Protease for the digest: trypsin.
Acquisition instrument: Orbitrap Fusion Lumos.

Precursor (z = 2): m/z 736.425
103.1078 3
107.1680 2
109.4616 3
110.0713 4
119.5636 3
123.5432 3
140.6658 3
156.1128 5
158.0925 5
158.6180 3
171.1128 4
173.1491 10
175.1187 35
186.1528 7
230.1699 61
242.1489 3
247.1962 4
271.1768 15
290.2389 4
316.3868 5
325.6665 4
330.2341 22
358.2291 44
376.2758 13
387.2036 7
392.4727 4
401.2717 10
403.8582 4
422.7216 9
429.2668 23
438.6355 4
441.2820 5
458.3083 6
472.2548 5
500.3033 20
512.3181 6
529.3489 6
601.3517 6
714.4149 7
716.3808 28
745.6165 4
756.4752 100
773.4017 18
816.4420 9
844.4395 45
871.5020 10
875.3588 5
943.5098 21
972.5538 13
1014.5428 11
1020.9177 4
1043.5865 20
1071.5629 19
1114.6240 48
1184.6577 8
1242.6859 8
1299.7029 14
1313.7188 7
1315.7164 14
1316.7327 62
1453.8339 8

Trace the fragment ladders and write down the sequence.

The neutral mass is 1470.835 Da for the 2+ precursor at m/z 736.425.

y ions read from the C-terminal end; the starting point is water plus a proton (19.018):
y1 175.1187: +156.1009 = R
y ion 458.3083: +283.1896 = an unresolved gap
y ion 529.3489: +71.0406 = A
y ion 756.4752: +227.1263 = maybe A + R, or L/I + N, or Q + V; order not shown
y ion 871.5020: +115.0268 = D
y ion 972.5538: +101.0518 = T
y ion 1043.5865: +71.0327 = A
y ion 1114.6240: +71.0375 = A
From: last y ion; to: whole peptide (MH+); difference: 357.22 = Q with the terminal +229.16

With a proton (1.007) as the starting point, the b ladder from the N-terminus reads:
b1 358.2291: +357.2218 = Q with the terminal +229.16
b2 429.2668: +71.0377 = A
b3 500.3033: +71.0365 = A
b4 601.3517: +101.0484 = T
b5 716.3808: +115.0291 = D
b6 773.4017: +57.0209 = G
b7 844.4395: +71.0378 = A
b8 943.5098: +99.0703 = V
b9 1014.5428: +71.0330 = A
b10 1071.5629: +57.0201 = G
b11 1184.6577: +113.0948 = L/I
(MH+ - H2O) less the final b ion: 269.17 = maybe L/I + R; order not shown

Given the precursor mass, the b ion at 1184.6577 and the y ion at 175.1187 break bonds that are 113.07 apart: L/I

The assignment is (tmt)-QAATDGAVAGLLR, and calculation gives its mass as 1470.836 Da. The mass differences alone cannot distinguish L from I.

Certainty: firm, 99%
Annotation: y1-NH3 158.09, AV internal 171.11, y1 175.12, cleaved tag 230.17, AVA internal 242.15, y2-NH3 271.18, a1 330.23, b1 358.23, a2 401.27, b2 429.27, y4-NH3 441.28, y4 458.31, b3 500.30, y5-NH3 512.32, y5 529.35, b4 601.35, b5 716.38, y8 756.48, b6 773.40, a7 816.44, b7 844.44, y9 871.50, b8 943.51, y10 972.55, b9 1014.54, y11 1043.59, b10 1071.56, y12 1114.62, b11 1184.66